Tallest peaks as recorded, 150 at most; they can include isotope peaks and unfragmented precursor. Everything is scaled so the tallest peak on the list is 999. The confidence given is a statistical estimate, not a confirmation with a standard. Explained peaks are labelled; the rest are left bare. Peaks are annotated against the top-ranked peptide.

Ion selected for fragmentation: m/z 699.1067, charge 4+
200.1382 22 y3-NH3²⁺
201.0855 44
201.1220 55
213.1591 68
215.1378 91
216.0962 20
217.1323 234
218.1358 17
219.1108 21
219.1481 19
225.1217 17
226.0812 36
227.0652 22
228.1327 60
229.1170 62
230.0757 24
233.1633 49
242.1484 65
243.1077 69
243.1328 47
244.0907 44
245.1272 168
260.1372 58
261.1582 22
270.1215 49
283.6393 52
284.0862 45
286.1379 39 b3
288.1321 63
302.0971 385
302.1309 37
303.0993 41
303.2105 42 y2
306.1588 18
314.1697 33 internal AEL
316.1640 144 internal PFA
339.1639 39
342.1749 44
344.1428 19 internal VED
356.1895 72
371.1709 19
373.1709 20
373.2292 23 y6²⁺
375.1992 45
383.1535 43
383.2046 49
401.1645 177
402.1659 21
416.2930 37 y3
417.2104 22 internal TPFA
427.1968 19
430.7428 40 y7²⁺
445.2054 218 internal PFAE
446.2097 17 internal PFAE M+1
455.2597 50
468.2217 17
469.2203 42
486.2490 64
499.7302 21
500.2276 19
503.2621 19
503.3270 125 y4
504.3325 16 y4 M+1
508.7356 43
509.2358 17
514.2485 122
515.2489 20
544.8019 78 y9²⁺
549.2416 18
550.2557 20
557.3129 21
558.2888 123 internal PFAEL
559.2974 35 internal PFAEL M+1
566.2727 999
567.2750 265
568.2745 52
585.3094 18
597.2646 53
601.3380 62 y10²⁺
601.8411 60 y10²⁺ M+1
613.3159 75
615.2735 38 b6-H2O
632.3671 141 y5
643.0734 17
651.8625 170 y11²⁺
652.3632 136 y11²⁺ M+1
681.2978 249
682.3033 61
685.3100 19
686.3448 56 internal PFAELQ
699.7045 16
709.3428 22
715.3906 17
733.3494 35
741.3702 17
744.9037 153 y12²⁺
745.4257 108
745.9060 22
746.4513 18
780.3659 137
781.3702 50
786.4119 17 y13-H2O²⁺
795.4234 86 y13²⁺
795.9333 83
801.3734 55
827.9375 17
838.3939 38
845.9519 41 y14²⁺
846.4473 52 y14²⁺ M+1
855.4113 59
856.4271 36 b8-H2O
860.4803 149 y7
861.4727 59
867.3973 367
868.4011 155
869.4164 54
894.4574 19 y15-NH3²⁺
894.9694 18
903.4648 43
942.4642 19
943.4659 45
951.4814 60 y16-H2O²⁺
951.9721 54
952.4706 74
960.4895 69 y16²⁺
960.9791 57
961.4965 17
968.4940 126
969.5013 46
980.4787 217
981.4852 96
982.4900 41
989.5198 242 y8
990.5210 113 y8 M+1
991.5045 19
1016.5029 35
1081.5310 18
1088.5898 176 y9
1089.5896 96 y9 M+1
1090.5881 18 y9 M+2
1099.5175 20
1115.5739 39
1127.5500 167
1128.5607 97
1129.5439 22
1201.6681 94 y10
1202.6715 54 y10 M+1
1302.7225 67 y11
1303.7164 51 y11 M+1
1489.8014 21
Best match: STPFAELQDNTTWTLVEDIESLRK, 0.99
Elemental formula: C123H193N31O43; Theoretical neutral mass: 2792.3869 Da; Backbone bonds with an ion: 15 of 23; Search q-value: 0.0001; Source protein: Proline iminopeptidase (TRIADDRAFT_37422, B3RT61); Measured neutral mass: 2792.398 Da; Order taken from the database: S1-P3, F4-Q8, D9-N10, R23-K24

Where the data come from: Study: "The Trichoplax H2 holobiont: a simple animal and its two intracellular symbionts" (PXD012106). Material from Trichoplax sp. H2 was analysed. Sample conditions: material: whole animals. Proteins were proteolysed with trypsin. MS instrument: Q Exactive | fragmentation: HCD.